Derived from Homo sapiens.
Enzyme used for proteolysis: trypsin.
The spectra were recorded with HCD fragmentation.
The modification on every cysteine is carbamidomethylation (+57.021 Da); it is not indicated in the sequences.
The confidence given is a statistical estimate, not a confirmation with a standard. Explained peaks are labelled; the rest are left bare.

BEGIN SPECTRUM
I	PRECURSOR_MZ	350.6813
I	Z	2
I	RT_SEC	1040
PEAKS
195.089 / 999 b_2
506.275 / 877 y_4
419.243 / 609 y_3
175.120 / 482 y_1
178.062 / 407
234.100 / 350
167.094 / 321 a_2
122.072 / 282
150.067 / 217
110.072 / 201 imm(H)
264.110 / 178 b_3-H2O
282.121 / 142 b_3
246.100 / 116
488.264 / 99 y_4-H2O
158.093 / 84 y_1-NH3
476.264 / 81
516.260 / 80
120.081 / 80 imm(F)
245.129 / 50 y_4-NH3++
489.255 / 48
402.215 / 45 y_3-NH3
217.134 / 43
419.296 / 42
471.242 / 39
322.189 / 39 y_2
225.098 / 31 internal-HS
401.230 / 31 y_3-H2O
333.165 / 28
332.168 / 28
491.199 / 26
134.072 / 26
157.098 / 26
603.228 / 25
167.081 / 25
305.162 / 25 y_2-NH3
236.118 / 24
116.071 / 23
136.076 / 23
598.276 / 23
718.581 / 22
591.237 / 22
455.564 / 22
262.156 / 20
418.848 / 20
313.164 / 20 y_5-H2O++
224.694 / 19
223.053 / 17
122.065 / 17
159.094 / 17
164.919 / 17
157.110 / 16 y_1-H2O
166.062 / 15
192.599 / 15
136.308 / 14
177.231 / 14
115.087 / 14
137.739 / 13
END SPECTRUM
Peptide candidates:
#1 GHSPFR - fairly confident
Modified residues: none | Mass error: +4.0 ppm | Backbone bonds with an ion: 4 of 5